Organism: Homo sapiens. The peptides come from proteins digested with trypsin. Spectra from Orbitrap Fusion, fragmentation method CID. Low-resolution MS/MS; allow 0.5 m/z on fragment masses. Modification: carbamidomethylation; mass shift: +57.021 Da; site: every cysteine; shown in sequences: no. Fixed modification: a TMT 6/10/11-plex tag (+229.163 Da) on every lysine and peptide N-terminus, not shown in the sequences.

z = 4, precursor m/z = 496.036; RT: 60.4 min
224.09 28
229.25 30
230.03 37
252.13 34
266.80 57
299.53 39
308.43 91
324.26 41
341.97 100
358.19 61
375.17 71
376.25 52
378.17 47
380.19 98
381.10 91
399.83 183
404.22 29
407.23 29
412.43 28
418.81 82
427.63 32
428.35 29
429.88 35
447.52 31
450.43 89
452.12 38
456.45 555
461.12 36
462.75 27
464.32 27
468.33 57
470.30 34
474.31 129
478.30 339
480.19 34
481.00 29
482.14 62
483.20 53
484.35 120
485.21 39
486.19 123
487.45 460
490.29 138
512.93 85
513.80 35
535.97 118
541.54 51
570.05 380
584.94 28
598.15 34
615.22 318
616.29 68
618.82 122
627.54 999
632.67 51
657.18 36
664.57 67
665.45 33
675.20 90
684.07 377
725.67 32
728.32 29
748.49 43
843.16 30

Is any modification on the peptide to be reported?
None.

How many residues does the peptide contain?
Residue count: 12.

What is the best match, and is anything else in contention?
QQELDNLLHEKR (0.99)

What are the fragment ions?
| m/z | ion |
|---|---|
| 399.83 | y4 2+ |
| 512.93 | y6 2+ |
| 570.05 | y7 2+ |
| 627.54 | y8 2+ |
| 418.81 | y8 3+ |
| 684.07 | y9 2+ |
| 748.49 | y10 2+ |
| 358.19 | b1 |
| 486.19 | b2 |
| 615.22 | b3 |
| 308.43 | b3 2+ |
| 728.32 | b4 |
| 535.97 | b7 2+ |
| 456.45 | y9 3+ or y5 2+ |
| 618.82 | y8-NH3 2+ or y8-H2O 2+ |
| 616.29 | b3 iso1 |

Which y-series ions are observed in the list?
y4, y6, y7, y8, y9 and y10.

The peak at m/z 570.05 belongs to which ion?
For m/z 570.05, the assignment is y7 2+: the last 7 residues (NLLHEKR), charge 2+.